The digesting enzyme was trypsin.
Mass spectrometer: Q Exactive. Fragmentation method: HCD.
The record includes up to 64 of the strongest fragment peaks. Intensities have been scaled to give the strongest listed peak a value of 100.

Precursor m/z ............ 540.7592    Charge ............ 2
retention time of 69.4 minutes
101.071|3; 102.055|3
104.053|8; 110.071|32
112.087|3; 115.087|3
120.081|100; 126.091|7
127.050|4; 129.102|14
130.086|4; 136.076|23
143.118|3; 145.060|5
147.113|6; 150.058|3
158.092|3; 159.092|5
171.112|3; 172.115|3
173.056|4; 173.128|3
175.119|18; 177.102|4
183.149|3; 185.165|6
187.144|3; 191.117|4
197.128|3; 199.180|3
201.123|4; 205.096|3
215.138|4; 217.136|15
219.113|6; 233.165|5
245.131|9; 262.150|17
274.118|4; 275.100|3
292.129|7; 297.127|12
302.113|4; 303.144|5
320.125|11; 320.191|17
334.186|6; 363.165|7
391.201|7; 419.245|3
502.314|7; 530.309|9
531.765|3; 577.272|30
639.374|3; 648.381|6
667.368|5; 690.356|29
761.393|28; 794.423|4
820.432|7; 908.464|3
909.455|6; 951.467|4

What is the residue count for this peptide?
9 amino acid residues.

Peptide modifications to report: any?
No, none to report.

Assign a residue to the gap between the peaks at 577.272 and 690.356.
The difference is 113.084, which corresponds to leucine or isoleucine (L/I), residue mass 113.084.

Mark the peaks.
  175.119 y1
  262.150 y2
  577.272 y4
  690.356 y5
  761.393 y6
  908.464 y7
  173.056 b2
  320.125 b3
  158.092 y1-NH3
  302.113 b3-H2O
  145.060 a2
  292.129 a3
  177.102 internal GF-CO
  191.117 internal FA-CO
  205.096 internal GF
  219.113 internal FA
  102.055 immonium E
  112.087 immonium R-NH3
  120.081 immonium F
  159.092 immonium W

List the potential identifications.
1. DGFAIWESR | 99%